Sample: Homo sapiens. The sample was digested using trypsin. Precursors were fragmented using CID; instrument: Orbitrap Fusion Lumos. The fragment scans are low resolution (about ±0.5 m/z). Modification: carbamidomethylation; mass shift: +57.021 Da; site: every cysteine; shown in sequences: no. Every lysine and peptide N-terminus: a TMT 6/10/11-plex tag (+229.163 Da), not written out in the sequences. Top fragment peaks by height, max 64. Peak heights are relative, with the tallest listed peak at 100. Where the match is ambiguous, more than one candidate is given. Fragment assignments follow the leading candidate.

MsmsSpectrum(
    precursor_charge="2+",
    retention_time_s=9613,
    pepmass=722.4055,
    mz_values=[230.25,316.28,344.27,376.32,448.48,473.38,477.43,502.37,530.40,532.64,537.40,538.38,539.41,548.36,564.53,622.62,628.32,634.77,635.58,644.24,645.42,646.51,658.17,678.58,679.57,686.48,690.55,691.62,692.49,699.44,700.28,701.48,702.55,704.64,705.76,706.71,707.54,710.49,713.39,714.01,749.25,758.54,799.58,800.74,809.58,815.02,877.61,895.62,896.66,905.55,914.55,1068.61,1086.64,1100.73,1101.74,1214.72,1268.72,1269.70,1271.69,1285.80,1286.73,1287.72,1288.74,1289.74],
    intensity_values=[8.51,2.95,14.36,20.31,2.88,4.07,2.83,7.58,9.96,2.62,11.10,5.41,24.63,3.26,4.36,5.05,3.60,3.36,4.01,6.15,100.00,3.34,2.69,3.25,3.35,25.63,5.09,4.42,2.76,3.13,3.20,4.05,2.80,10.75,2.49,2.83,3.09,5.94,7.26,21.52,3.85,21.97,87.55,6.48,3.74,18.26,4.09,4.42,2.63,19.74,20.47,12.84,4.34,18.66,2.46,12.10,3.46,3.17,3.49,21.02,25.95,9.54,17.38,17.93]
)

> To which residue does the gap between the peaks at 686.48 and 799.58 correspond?
The interval measures 113.10 and matches leucine or isoleucine (L/I), residue mass 113.08.

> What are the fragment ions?
376.32  y1 +K
539.41  y2 +Y
686.48  y3 +F
799.58  y4 +L
914.55  y5 +D
1100.73  y6 +W
344.27  b1 +N
530.40  b2 +W
645.42  b3 +D
758.54  b4 +L
905.55  b5 +F
1068.61  b6 +Y
628.32  b3-NH3
316.28  a1
502.37  a2
877.61  a5
646.51  b3 isotope
800.74  y4 isotope
1101.74  y6 isotope

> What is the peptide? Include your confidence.
NWDLFYK (99%)

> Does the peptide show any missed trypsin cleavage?
None.

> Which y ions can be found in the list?
y1, y2, y3, y4, y5 and y6.